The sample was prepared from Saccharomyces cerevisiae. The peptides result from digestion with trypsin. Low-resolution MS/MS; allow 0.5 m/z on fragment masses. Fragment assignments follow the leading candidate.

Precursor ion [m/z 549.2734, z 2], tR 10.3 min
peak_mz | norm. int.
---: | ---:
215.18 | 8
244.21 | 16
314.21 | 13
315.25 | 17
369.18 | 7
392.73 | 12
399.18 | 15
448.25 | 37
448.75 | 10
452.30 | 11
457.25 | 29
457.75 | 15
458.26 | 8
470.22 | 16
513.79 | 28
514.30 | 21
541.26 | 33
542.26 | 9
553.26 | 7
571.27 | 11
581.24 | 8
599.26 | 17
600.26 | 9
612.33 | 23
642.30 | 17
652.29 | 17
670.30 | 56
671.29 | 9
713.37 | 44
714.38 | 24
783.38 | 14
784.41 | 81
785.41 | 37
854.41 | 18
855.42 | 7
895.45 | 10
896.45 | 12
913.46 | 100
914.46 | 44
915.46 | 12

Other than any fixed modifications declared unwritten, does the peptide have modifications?
Yes. The peptide carries the following: carbamidomethylation on C6.

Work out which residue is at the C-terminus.
K = lysine.

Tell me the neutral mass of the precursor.
Applying (m/z − 1.00728) × 2 yields 1096.532 Da.

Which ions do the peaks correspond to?
244.21 -> y2; 315.25 -> y3; 452.30 -> y4; 612.33 -> y5; 713.37 -> y6; 784.41 -> y7; 913.46 -> y8; 457.25 -> y8^2+; 513.79 -> y9^2+; 314.21 -> b3; 783.38 -> b7; 854.41 -> b8; 895.45 -> y8-H2O; 896.45 -> y8-NH3; 448.25 -> y8-H2O^2+; 541.26 -> precursor-NH3^2+; 714.38 -> y6 isotope; 785.41 -> y7 isotope; 855.42 -> b8 isotope; 914.46 -> y8 isotope

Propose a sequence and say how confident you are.
AIEATC(+57.02)HAPK (prob. 0.99)

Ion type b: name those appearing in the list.
b3, b7 and b8.